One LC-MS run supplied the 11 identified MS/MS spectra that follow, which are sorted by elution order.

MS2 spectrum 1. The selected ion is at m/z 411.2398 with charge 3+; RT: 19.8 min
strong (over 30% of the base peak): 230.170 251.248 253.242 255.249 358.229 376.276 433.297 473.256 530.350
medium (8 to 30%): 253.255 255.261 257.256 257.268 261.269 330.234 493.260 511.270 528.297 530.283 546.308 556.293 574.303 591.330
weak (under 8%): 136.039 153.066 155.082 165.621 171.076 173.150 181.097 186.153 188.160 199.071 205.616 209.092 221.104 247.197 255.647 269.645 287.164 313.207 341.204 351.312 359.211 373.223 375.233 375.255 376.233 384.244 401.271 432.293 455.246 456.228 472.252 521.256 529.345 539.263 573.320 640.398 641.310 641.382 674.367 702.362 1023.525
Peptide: (tmt)-QDTQPGK(tmt)
Posterior probability: 99%
Other candidates: nothing close
Precursor error: +0.1 ppm; From protein: NADPH-dependent aldehyde reductase 1 (KIW84_030484, A0A9D4XPH4)
Peak assignments:
mz,ion
376.276,y1
433.297,y2
530.350,y3
358.229,b1
473.256,b2
574.303,b3
702.362,b4
640.398,y4-H2O
641.382,y4-NH3
455.246,b2-H2O
456.228,b2-NH3
556.293,b3-H2O
330.234,a1
546.308,a3
674.367,a4
155.082,PG internal
230.170,cleaved tag

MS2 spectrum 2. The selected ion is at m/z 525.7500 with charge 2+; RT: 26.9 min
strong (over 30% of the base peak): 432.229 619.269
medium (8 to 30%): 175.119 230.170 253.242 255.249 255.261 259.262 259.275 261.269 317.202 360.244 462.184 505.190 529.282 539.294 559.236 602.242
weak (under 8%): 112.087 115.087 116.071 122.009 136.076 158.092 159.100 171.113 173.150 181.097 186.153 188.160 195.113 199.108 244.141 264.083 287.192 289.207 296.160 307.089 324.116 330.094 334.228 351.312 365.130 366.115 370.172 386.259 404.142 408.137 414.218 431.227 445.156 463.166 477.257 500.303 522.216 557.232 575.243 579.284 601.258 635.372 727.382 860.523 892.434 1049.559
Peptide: [+229.1629]-SDPPTC[+45.9877]R
Posterior probability: 90%
Other candidates: nothing close
Peak assignments:
mz,ion
175.119,y1
324.116,y2
522.216,y4
619.269,y5
317.202,b1
432.229,b2
529.282,b3
727.382,b5
158.092,y1-NH3
307.089,y2-NH3
408.137,y3-NH3
505.190,y4-NH3
601.258,y5-H2O
602.242,y5-NH3
414.218,b2-H2O
289.207,a1
171.113,PT-CO internal
181.097,PT-H2O internal
195.113,PP internal
199.108,PT internal
296.160,PPT internal
445.156,PPTC[+45.9877] internal
112.087,immonium R-NH3
230.170,cleaved tag

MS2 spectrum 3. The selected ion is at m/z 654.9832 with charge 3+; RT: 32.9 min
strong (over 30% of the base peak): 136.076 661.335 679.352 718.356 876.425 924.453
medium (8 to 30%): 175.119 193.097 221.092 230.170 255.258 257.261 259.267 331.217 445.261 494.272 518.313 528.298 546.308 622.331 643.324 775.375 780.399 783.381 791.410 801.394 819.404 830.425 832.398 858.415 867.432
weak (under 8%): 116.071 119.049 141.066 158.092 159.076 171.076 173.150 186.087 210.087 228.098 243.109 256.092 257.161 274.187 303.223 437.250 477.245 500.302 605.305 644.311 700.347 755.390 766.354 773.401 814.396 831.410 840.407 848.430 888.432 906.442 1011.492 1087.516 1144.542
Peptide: (tmt)-TNTDGTGYGSTGQGYVR
Posterior probability: 99%
Other candidates: nothing close
Precursor error: -0.2 ppm; From protein: Dehydrin DHN3 (DHN3, P28641)
Peak assignments:
mz,ion
175.119,y1
274.187,y2
437.250,y3
494.272,y4
622.331,y5
679.352,y6
780.399,y7
867.432,y8
924.453,y9
1087.516,y10
1144.542,y11
331.217,b1
445.261,b2
546.308,b3
661.335,b4
718.356,b5
819.404,b6
876.425,b7
158.092,y1-NH3
257.161,y2-NH3
477.245,y4-NH3
605.305,y5-NH3
906.442,y9-H2O
528.298,b3-H2O
643.324,b4-H2O
644.311,b4-NH3
700.347,b5-H2O
801.394,b6-H2O
858.415,b7-H2O
303.223,a1
518.313,a3
791.410,a6
848.430,a7
141.066,GT-H2O internal
159.076,GT internal
186.087,GQ internal
193.097,GY-CO internal
221.092,GY internal
243.109,GQG internal
136.076,immonium Y
230.170,cleaved tag

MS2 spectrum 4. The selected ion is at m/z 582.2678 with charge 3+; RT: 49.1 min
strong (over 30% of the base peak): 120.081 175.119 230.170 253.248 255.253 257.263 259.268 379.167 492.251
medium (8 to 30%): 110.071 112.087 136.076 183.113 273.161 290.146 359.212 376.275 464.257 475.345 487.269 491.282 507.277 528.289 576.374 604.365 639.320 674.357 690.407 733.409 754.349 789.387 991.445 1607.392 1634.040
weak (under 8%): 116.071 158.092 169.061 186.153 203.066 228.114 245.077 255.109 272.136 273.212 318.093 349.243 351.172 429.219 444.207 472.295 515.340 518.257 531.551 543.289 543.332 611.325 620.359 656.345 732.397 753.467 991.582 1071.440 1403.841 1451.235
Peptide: [+229.1629]-C[+45.9877]LFDSDDEVRDR
Posterior probability: 90%
Other candidates: nothing close
Peak assignments:
mz,ion
175.119,y1
290.146,y2
273.161,y4++
674.357,y5
789.387,y6
991.445,y8
379.167,b1
492.251,b2
639.320,b3
754.349,b4
1071.440,b7
158.092,y1-NH3
272.136,y2-H2O
429.219,y3-NH3
528.289,y4-NH3
656.345,y5-H2O
351.172,a1
464.257,a2
611.325,a3
318.093,DSD internal
112.087,immonium R-NH3
120.081,immonium F
230.170,cleaved tag

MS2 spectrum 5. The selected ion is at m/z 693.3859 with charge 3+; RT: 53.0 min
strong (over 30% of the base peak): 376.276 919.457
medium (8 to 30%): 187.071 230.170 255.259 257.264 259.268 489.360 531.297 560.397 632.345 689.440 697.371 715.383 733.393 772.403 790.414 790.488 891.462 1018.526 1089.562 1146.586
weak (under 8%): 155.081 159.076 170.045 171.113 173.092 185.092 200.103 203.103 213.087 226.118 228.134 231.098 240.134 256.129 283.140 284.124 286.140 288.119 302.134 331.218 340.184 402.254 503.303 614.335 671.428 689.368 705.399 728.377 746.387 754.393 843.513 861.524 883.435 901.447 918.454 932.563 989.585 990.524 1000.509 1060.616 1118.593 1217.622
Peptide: (tmt)-TAETTGEVAGAATEALK(tmt)
Posterior probability: 99%
Other candidates: nothing close
Precursor error: +2.4 ppm
Peak assignments:
mz,ion
376.276,y1
489.360,y2
560.397,y3
689.440,y4
790.488,y5
861.524,y6
932.563,y7
989.585,y8
1060.616,y9
331.218,b1
402.254,b2
531.297,b3
632.345,b4
733.393,b5
790.414,b6
919.457,b7
1018.526,b8
1089.562,b9
1146.586,b10
1217.622,b11
671.428,y4-H2O
843.513,y6-H2O
614.335,b4-H2O
715.383,b5-H2O
772.403,b6-H2O
901.447,b7-H2O
1000.509,b8-H2O
503.303,a3
705.399,a5
891.462,a7
990.524,a8
1118.593,a10
155.081,AT-H2O internal
159.076,TG internal
171.113,VA internal
173.092,AT internal
185.092,TT-H2O internal
187.071,GE internal
200.103,AGA internal
203.103,TT internal
213.087,ET-H2O internal
228.134,VAG internal
231.098,ET internal
284.124,AET-H2O internal
286.140,GEV internal
288.119,TGE internal
302.134,AET internal
230.170,cleaved tag

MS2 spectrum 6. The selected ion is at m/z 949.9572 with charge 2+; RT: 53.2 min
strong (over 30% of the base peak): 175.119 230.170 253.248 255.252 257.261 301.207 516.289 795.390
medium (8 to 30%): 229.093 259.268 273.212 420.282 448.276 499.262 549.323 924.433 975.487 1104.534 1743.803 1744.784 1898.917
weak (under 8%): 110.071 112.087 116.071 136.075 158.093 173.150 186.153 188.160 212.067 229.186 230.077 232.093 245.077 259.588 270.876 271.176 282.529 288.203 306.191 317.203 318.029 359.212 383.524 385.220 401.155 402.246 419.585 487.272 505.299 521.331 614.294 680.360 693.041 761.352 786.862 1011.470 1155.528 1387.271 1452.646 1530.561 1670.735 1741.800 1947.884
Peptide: (tmt)-AFTMDESSGLDNNIR
Posterior probability: 99%
Other candidates: nothing close
Precursor error: -2.3 ppm
Peak assignments:
mz,ion
175.119,y1
288.203,y2
402.246,y3
516.289,y4
975.487,y9
1104.534,y10
301.207,b1
448.276,b2
549.323,b3
680.360,b4
795.390,b5
924.433,b6
1011.470,b7
1155.528,b9
158.093,y1-NH3
271.176,y2-NH3
385.220,y3-NH3
499.262,y4-NH3
614.294,y5-NH3
273.212,a1
420.282,a2
521.331,a3
1898.917,parent
229.093,NN internal
230.077,DN internal
232.093,SSG internal
245.077,DE internal
112.087,immonium R-NH3
230.170,cleaved tag

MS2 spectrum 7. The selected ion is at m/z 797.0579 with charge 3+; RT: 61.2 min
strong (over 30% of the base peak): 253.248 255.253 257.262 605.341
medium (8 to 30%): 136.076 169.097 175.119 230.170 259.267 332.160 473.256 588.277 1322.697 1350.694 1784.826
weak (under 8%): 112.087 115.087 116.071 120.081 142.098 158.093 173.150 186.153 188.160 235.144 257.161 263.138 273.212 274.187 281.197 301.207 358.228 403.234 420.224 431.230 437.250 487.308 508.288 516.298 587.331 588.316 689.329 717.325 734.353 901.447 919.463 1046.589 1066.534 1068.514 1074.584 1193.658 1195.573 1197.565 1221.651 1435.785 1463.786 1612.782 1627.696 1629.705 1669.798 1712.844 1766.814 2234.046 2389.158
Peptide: [+229.1629]-AGDDEK[+229.1629]FEIC[+45.9877]GDPAYVR
Posterior probability: 90%
Other candidates: nothing close
From protein: NADP-dependent oxidoreductase domain-containing protein (KIW84_035721, A0A9D5B148)
Peak assignments:
mz,ion
175.119,y1
274.187,y2
437.250,y3
508.288,y4
605.341,y5
901.447,y13++
301.207,b1
358.228,b2
473.256,b3
588.277,b4
717.325,b5
1074.584,b6
1221.651,b7
1350.694,b8
1463.786,b9
1612.782,b10
1669.798,b11
1784.826,b12
158.093,y1-NH3
257.161,y2-NH3
420.224,y3-NH3
588.316,y5-NH3
1766.814,b12-H2O
273.212,a1
689.329,a5
1046.589,a6
1193.658,a7
1322.697,a8
1435.785,a9
2389.158,parent
169.097,PA internal
235.144,YV-CO internal
263.138,YV internal
332.160,PAY internal
431.230,PAYV internal
487.308,EK[+229.1629] internal
112.087,immonium R-NH3
120.081,immonium F
136.076,immonium Y
230.170,cleaved tag

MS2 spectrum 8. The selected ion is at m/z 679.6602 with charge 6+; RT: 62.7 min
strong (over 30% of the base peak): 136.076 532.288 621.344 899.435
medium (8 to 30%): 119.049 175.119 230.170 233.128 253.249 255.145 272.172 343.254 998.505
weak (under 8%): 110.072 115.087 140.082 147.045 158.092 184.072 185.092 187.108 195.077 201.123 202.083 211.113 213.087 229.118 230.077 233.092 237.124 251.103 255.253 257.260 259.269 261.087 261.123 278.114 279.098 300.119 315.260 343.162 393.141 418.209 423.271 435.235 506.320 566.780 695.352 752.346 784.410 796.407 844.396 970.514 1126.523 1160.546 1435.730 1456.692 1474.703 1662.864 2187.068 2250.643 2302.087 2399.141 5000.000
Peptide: (tmt)-IYDYDVYNDLGNPDSGENHARPVLGGSETYPYPR
Posterior probability: 99%
Other candidates: nothing close
Precursor error: +2.4 ppm
Peak assignments:
mz,ion
175.119,y1
272.172,y2
435.235,y3
532.288,y4
695.352,y5
796.407,y6
1126.523,y10
1435.730,y13
1662.864,y15
2187.068,y20
2302.087,y21
2399.141,y22
1456.692,y27++
343.254,b1
506.320,b2
621.344,b3
784.410,b4
899.435,b5
998.505,b6
158.092,y1-NH3
255.145,y2-NH3
418.209,y3-NH3
315.260,a1
970.514,a6
184.072,GGS-H2O internal
185.092,PD-CO internal
201.123,DL-CO internal
202.083,GGS internal
213.087,PD internal
229.118,DL internal
230.077,ND internal
233.128,YP-CO internal
251.103,YD-CO internal
261.123,YP internal
278.114,YN internal
279.098,YD internal
300.119,PDS internal
343.162,NDL internal
393.141,YND internal
110.072,immonium H
136.076,immonium Y
230.170,cleaved tag

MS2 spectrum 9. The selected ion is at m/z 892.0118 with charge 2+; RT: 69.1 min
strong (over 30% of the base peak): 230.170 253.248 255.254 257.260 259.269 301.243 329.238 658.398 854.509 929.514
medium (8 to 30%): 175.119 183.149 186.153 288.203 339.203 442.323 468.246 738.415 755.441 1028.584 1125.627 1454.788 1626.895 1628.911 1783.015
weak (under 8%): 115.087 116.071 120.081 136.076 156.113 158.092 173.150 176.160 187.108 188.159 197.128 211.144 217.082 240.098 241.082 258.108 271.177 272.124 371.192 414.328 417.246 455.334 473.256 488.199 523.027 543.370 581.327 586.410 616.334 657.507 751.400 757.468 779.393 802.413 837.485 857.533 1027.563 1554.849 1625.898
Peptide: (tmt)-VLTDVGDVPIQELR
Posterior probability: 99%
Other candidates: nothing close
Precursor error: +0.0 ppm; From protein: arginase (KIW84_076429, A0A9D4VY69)
Peak assignments:
mz,ion
175.119,y1
288.203,y2
417.246,y3
755.441,y6
854.509,y7
1454.788,y13
329.238,b1
442.323,b2
543.370,b3
658.398,b4
757.468,b5
929.514,b7
1028.584,b8
1125.627,b9
158.092,y1-NH3
271.177,y2-NH3
738.415,y6-NH3
837.485,y7-NH3
301.243,a1
414.328,a2
1783.015,parent
183.149,PI-CO internal
197.128,VP internal
211.144,PI internal
217.082,TD internal
240.098,QE-H2O internal
258.108,QE internal
272.124,DVG internal
339.203,PIQ internal
371.192,IQE internal
468.246,PIQE internal
581.327,PIQEL internal
230.170,cleaved tag

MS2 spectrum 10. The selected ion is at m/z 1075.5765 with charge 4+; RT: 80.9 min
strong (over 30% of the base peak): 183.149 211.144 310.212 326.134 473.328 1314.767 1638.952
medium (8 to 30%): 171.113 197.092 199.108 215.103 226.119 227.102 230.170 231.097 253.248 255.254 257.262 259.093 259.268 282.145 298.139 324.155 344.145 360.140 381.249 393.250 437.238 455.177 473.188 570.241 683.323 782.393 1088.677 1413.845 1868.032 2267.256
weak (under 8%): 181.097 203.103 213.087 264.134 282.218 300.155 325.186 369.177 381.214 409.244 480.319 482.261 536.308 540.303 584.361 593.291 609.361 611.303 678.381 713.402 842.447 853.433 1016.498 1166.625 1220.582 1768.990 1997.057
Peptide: (ac)-ATEEPIVAVESVPEPIVTEPTTVTEPQVPEK(tmt)EEPK(tmt)
Posterior probability: 90%
Other candidates: nothing close
Precursor error: +1.3 ppm; From protein: H15 domain-containing protein (KIW84_061576, A0A9D5A2I7)
Peak assignments:
mz,ion
473.328,y2
1088.677,y5
609.361,y6++
1314.767,y7
1413.845,y8
1638.952,y10
2267.256,y16
215.103,b2
344.145,b3
473.188,b4
570.241,b5
683.323,b6
782.393,b7
853.433,b8
584.361,y3-H2O
713.402,y4-H2O
197.092,b2-H2O
326.134,b3-H2O
455.177,b4-H2O
171.113,VA internal
181.097,PT-H2O internal
183.149,PI-CO internal
199.108,PT internal
203.103,TT internal
211.144,PI internal
213.087,TE-H2O internal
226.119,PQ internal
227.102,EP internal
231.097,TE internal
259.093,EE internal
282.145,AVE-H2O internal
300.155,AVE internal
310.212,PIV internal
324.155,PEP internal
325.186,PQV internal
360.140,TEE internal
381.249,PIVA internal
437.238,PEPI internal
480.319,PIVAV internal
536.308,PEPIV internal
540.303,PIVTE internal
842.447,PEK(tmt)EE internal
230.170,cleaved tag

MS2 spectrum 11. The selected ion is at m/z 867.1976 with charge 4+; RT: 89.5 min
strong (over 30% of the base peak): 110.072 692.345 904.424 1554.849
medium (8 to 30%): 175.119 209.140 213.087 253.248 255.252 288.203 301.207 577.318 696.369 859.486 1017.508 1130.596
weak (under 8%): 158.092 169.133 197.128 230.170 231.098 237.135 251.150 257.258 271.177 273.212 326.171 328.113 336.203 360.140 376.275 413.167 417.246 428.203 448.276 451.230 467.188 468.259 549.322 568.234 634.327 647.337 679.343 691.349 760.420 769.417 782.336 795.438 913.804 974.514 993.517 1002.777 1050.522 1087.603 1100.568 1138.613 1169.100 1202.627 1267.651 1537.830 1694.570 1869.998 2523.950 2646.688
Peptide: (tmt)-AFEDPDIIHVDDTVDPVRDLDVITEELR
Posterior probability: 99%
Other candidates: nothing close
Precursor error: +2.9 ppm; From protein: Obg-like ATPase 1 (KIW84_014590, A0A9D5BN33)
Peak assignments:
mz,ion
175.119,y1
288.203,y2
417.246,y3
647.337,y5
760.420,y6
859.486,y7
974.514,y8
1087.603,y9
1202.627,y10
1554.849,y13
1869.998,y16
1050.522,y18++
301.207,b1
448.276,b2
577.318,b3
692.345,b4
904.424,b6
1017.508,b7
1130.596,b8
1267.651,b9
634.327,b9++
158.092,y1-NH3
271.177,y2-NH3
1537.830,y13-NH3
769.417,y13-NH3++
273.212,a1
549.322,a3
169.133,PV-CO internal
197.128,PV internal
209.140,HV-CO internal
213.087,DP internal
231.098,TE internal
237.135,HV internal
251.150,IH internal
326.171,PDI internal
328.113,DPD internal
360.140,TEE internal
467.188,HVDD internal
468.259,DPVR internal
696.369,PVRDLD internal
110.072,immonium H
230.170,cleaved tag

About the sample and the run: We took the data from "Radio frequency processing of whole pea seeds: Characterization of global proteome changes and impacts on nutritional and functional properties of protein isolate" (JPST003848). Sample: Lathyrus oleraceus subsp. oleraceus. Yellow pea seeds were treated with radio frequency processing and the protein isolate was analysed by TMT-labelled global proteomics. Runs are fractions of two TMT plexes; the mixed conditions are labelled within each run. Recorded for this sample: material: seed protein isolate. Digest: trypsin. Measured on Q Exactive.